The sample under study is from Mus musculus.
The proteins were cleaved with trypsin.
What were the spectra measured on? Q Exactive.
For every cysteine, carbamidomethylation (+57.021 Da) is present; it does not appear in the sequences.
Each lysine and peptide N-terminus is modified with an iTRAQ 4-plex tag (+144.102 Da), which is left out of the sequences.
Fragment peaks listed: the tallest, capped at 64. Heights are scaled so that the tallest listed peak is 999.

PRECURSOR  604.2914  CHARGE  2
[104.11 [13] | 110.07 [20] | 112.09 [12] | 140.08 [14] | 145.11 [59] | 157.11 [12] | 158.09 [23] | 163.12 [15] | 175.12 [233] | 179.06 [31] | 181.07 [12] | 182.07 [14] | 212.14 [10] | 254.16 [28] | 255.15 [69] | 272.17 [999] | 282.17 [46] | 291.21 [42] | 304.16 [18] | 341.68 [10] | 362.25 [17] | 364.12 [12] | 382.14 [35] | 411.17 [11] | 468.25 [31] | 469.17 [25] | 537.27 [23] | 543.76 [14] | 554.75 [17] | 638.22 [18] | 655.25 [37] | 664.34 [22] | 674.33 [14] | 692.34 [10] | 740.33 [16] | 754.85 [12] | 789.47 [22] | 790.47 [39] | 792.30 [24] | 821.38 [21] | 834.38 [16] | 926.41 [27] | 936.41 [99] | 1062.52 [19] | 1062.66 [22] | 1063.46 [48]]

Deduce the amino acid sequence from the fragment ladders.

Neutral mass 1206.568 Da (precursor m/z 604.2914, 2+).

The y series is read from the C-terminus and starts from water plus a proton (19.018):
y1 175.12: +156.10 = R
y2 272.17: +97.05 = P
y ion 740.33: +468.16 = residues left unassigned
y ion 926.41: +186.08 = W
End of the y ladder to MH+: 281.17 = H with the terminal +144.10

We read the b series from the N-terminus, starting from a proton (1.007):
b1 282.17: +281.16 = H with the terminal +144.10
b2 468.25: +186.08 = W
b4 692.34: +224.09 = a gap, perhaps H + S
b5 821.38: +129.04 = E
b6 936.41: +115.03 = D
From the final b ion to the full peptide (MH+, water subtracted): 253.15 = a gap, perhaps P + R

So far the sequence reads HW[gap 224.09]EDPR, with masses in place of the unread parts.

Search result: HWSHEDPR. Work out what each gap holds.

224.09: SH, 224.091 by calculation
Total: 1206.565 Da calculated, 1206.568 Da from the precursor.

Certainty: near certain, 99%
Annotation: 175.12 is y1, 272.17 is y2, 740.33 is y6, 926.41 is y7, 282.17 is b1, 468.25 is b2, 692.34 is b4, 821.38 is b5, 936.41 is b6, 157.11 is y1-H2O, 158.09 is y1-NH3, 254.16 is y2-H2O, 255.15 is y2-NH3, 537.27 is b3-H2O, 674.33 is b4-H2O, 664.34 is a4, 364.12 is int. HED-H2O, 382.14 is int. HED, 411.17 is int. WSH, 469.17 is int. SHED, 110.07 is imm(H), 112.09 is imm(R-NH3), 145.11 is tag ion